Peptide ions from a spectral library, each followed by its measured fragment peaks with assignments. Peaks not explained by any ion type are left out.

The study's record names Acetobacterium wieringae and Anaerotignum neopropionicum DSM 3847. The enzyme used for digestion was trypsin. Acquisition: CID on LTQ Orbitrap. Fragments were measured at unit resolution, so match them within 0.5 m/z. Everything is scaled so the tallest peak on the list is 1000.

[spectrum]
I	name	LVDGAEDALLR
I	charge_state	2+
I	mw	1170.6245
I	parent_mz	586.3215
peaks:
1. [185.1,51] "a2"
2. [213.0,95] "b2"
3. [288.3,66] "y2"
4. [328.2,29] "b3"
5. [357.3,23] "a4"
6. [401.3,61] "y3"
7. [456.1,60] "b5"
8. [472.5,78] "y4"
9. [480.3,43] "y9^2"
10. [529.9,25] "y10^2"
11. [577.4,90] "prec-18^2"
12. [716.4,244] "y6"
13. [753.3,26] "b8-18"
14. [771.4,30] "b8"
15. [787.6,68] "y7"
16. [844.4,145] "y8"
17. [884.4,52] "b9"
18. [959.5,1000] "y9"
Assignment confidence: 0.99